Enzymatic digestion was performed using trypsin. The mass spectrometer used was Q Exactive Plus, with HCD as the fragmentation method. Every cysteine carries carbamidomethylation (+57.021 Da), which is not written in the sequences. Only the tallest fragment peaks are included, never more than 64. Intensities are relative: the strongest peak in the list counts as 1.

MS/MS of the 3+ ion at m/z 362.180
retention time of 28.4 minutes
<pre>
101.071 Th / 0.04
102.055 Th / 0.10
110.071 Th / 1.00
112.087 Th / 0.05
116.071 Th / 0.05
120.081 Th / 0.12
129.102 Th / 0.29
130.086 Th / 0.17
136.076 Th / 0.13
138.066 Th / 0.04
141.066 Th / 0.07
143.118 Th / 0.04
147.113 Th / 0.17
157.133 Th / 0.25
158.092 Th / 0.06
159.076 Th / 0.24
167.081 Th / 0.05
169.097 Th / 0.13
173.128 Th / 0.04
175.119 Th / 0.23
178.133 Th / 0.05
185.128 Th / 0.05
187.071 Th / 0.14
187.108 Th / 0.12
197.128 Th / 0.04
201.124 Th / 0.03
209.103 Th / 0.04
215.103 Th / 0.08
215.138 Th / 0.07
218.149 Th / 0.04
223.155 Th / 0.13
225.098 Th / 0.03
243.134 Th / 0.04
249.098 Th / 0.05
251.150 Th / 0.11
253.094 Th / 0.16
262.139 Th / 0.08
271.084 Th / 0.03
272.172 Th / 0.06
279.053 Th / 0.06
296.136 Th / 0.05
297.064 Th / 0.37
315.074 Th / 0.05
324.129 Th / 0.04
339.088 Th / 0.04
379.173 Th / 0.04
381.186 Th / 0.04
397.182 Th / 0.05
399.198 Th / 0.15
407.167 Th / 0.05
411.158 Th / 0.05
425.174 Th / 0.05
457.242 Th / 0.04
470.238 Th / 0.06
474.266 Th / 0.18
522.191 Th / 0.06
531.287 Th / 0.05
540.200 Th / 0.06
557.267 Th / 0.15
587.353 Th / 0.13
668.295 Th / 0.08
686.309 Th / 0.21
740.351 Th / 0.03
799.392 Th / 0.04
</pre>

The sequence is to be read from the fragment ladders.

Neutral mass 1083.518 Da (precursor m/z 362.180, 3+).

y ladder as read from the C-terminus, with water plus a proton (19.018) as the base:
y1 147.113: +128.095 = K
y2 262.139: +115.026 = D
y3 399.198: +137.059 = H
y4 470.238: +71.040 = A
y5 557.267: +87.029 = S
y6 686.309: +129.042 = E
y7 799.392: +113.083 = L/I
Spacing between the final y ion and MH+: 285.13 = a gap, perhaps E + R, or V + W

Putting the steps together: <285.13>LESAHDK. This is not a full sequence. Read L as L or I.

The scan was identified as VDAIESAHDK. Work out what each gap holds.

The gap of 285.13 is VDA, calculated 285.132.
Calculated mass 1083.520 Da; observed 1083.518 Da.

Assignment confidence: very high, 99%
Ions assigned: 102.06 -> immonium E; 110.07 -> immonium H; 129.10 -> y1-H2O; 130.09 -> y1-NH3; 147.11 -> y1; 187.11 -> a2; 215.10 -> b2; 262.14 -> y2; 296.14 -> int(SAH); 324.13 -> int(AHD); 381.19 -> y3-H2O; 399.20 -> y3; 425.17 -> int(ESAH); 470.24 -> y4; 557.27 -> y5; 668.30 -> y6-H2O; 686.31 -> y6; 799.39 -> y7